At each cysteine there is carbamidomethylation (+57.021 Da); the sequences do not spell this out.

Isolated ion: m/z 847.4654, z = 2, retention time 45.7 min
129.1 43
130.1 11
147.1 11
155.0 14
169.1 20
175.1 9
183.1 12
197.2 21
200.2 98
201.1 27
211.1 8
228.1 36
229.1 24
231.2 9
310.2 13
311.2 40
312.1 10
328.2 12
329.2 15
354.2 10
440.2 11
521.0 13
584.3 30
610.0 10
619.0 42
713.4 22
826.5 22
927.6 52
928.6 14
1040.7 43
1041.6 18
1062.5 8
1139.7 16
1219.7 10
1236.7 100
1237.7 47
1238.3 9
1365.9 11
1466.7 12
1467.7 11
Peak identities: 175.1 y1 | 584.3 y5 | 713.4 y6 | 826.5 y7 | 927.6 y8 | 1040.7 y9 | 521.0 y9 2+ | 1139.7 y10 | 1236.7 y11 | 619.0 y11 2+ | 1365.9 y12 | 1466.7 y13 | 228.1 b2 | 329.2 b3 | 1219.7 y11-NH3 | 610.0 y11-H2O 2+ | 211.1 b2-NH3 | 311.2 b3-H2O | 440.2 b4-H2O | 200.2 a2 | 928.6 y8 13C | 1041.6 y9 13C | 1237.7 y11 13C | 1467.7 y13 13C
Candidate: NITEPVITLEGHSKR (confidence 99%)
Mods: none | Precursor mass error: +0.2 ppm | Cleavages seen: 10 of 14 | Source protein: Coronin-6 (Coro6, Q920M5) | Residues: 119-133 | Protein's organism: Mus musculus | Observed mass: 1692.916 Da | Stretches of unproven order: N1-I2, G11-K14

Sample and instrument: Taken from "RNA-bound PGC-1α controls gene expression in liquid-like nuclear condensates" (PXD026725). The sample originates from Mus musculus. The proteins underwent trypsin digestion. Fragment tolerance: 0.5 m/z.